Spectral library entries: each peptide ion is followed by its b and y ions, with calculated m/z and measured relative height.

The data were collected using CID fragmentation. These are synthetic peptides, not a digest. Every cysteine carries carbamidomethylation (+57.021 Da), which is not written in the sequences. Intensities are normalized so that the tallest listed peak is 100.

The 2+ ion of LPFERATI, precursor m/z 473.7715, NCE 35
211.14 5 b2
233.15 1 y2
358.21 2 b3
368.70 10 y6^2
408.22 13 b7^2
417.23 100 y7^2
460.29 3 y4
589.33 5 y5
714.39 2 b6
736.40 23 y6
815.44 3 b7
833.45 8 y7

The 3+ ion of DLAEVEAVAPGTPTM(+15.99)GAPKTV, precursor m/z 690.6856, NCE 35
229.12 3 b2
286.67 1 y6^2
300.16 4 b3
347.23 1 y3
360.19 1 y7^2
410.72 1 y8^2
429.20 5 b4
444.28 12 y4
459.24 8 y9^2
509.77 4 y10^2
515.32 2 y5
528.27 7 b5
538.28 2 y11^2
572.34 6 y6
586.80 36 y12^2
622.32 100 y13^2
657.31 17 b6
671.86 47 y14^2
707.37 6 y15^2
719.38 4 y7
728.35 10 b7
771.90 5 y16^2
820.42 5 y8
821.43 7 y17^2
827.41 47 b8
885.95 8 y18^2
898.45 32 b9
917.48 6 y9
921.47 10 y19^2
926.46 7 b19^2
976.99 13 b20^2
978.01 4 y20^2
995.50 1 b10
1052.53 1 b11
1153.57 3 b12
1172.60 3 y12

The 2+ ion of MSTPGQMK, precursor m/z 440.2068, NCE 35
219.08 24 b2
280.65 4 y5^2
320.13 12 b3
331.17 20 y6^2
560.29 100 y5
661.33 64 y6
748.37 48 y7

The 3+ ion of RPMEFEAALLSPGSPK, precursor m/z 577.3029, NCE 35
243.14 1 y5^2
244.17 10 y2
331.20 10 y3
343.20 2 y7^2
388.22 3 y4
399.74 3 y8^2
431.20 5 b7^2
435.26 2 y9^2
466.72 30 b8^2
485.27 31 y5
514.24 2 b4
523.26 100 b9^2
572.30 11 y6
579.80 1 b10^2
623.32 34 b11^2
685.39 36 y7
700.36 27 b13^2
743.87 41 b14^2
790.36 2 b6
792.40 1 b15^2
798.47 7 y8
861.39 3 b7
869.51 1 y9
932.43 12 b8
940.55 2 y10
1045.51 9 b9

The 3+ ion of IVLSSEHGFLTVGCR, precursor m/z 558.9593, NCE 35
213.16 7 b2
296.65 1 y5^2
326.24 1 b3
392.17 9 y3
485.75 2 b9^2
491.24 4 y4
500.31 1 b5
542.30 5 b10^2
592.29 8 y5
631.80 2 y11^2
642.35 5 b12^2
675.32 12 y12^2
705.37 1 y6
731.86 100 y13^2
781.39 4 y14^2
970.50 2 b9